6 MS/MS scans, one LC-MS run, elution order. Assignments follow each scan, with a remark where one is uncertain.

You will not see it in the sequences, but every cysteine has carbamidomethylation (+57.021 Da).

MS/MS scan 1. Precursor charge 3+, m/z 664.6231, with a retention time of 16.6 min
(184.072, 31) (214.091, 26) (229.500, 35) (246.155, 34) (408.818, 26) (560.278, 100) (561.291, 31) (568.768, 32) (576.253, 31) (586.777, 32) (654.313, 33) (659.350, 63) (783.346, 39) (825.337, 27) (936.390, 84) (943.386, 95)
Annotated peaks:
- b5-NH3, 576.253
- y5, 654.313
- y6, 783.346
- b8, 936.390
- y7, 943.386
Top hit: NNNIHNDNICEENTYK
Estimated confidence: 0.90
Intensity explained: 39%

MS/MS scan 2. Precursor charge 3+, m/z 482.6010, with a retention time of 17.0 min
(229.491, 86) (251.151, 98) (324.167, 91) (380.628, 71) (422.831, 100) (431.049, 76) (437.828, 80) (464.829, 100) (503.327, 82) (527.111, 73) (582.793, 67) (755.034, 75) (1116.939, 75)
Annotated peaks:
- b2, 251.151
- y4, 503.327
Top hit: HIHNINVDKDIK
Estimated confidence: 0.40
Runners-up: something unlisted (prob. 0.60)

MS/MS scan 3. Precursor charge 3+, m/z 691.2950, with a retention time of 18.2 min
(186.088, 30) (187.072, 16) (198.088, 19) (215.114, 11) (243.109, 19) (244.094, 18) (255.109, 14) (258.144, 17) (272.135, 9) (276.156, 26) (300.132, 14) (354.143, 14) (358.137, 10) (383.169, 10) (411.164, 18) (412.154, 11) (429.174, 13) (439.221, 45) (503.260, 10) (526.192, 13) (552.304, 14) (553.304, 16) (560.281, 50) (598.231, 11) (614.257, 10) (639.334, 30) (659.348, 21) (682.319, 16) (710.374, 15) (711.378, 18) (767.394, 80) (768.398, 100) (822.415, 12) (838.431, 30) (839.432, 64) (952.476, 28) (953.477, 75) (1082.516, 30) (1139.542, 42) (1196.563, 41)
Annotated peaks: no assignments
Top hit: no reliable match

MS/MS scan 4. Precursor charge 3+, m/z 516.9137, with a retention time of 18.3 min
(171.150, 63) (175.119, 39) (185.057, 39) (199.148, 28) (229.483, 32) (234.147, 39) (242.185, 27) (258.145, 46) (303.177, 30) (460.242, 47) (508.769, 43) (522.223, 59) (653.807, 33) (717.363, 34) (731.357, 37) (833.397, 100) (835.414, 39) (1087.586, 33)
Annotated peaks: no assignments
Top hit: unknown

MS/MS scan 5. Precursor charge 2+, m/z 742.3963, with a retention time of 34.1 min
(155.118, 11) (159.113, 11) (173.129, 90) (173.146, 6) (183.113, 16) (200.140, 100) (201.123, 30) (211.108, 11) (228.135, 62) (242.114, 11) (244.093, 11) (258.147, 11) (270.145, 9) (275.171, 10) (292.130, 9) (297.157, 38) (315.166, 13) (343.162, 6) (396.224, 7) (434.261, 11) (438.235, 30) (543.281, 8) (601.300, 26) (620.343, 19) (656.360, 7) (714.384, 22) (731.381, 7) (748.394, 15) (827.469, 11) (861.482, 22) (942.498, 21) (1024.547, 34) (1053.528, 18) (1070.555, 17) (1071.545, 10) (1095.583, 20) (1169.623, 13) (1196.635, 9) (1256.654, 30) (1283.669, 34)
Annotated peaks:
- a2, 173.129
- b2-H2O, 183.113
- b2, 201.123
- b3-H2O, 270.145
- y4, 434.261
- y5, 620.343
- y6, 748.394
- y7, 861.482
- y8, 1024.547
- y9, 1095.583
- y10, 1196.635
- y11, 1283.669
Top hit: SISTAYLQWSSLK
Estimated confidence: 0.99
Intensity explained: 37%
Probable co-eluting peptide: NLSVQDILYYQK, charge 2, m/z 742.39; its peaks: b2 228.135, y2 275.171, b3 315.166, y3 438.235, y4 601.300, y5 714.384, y6 827.469, y7 942.498, y8 1070.555, y9 1169.623, y10 1256.654

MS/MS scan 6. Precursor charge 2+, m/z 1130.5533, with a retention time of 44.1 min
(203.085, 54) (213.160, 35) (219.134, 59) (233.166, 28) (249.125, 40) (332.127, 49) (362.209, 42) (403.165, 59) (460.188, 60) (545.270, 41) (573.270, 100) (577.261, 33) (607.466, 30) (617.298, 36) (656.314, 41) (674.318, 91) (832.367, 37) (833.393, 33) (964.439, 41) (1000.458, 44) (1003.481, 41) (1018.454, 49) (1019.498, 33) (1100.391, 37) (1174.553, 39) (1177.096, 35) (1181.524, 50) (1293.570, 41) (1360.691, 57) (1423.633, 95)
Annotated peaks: no assignments
Top hit: unknown

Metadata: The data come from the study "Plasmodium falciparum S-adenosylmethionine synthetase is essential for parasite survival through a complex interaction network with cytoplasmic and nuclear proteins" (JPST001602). Recorded for this sample: organism: Plasmodium falciparum; strain: NF54; extract: streptavidin pull-down of biotinylated proteins; method: nanoLC-MS/MS Orbitrap Exploris 480 DDA positive mode. enzyme=trypsin. Spectra were acquired by HCD fragmentation.